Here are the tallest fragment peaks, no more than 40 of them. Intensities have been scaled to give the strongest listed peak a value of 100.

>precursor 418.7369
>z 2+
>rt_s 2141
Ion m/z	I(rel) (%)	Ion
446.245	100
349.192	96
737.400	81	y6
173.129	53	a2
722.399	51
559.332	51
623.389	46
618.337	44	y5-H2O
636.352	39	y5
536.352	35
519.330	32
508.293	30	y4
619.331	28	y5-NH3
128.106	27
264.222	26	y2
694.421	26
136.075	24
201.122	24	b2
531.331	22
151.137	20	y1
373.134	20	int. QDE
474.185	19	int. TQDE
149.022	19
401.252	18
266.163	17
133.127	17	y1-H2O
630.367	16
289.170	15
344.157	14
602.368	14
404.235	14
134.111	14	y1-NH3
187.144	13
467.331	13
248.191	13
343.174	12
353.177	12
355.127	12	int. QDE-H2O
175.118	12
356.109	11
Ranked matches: {"VTQDELK[Label:2H(4)]": "99%"}
Monoisotopic mass: 835.4589 Da; Error: +0.4 ppm; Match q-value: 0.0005; From protein: Nucleolin (NCL, P19338); Taxon: Homo sapiens

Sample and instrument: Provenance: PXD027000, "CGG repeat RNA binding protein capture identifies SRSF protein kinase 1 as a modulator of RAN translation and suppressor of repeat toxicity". Sample origin: Homo sapiens. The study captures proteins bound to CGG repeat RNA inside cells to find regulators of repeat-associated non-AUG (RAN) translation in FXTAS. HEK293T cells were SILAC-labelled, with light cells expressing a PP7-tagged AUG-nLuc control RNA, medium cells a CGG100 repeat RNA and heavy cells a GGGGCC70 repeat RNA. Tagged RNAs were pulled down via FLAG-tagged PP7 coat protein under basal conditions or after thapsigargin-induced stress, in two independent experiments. Experimental condition: strain: HEK293T; material: cells; extract: FLAG pull-down of PP7-tagged RNA. The sample was digested using trypsin. Mass spectrometer Orbitrap Fusion, fragmentation HCD.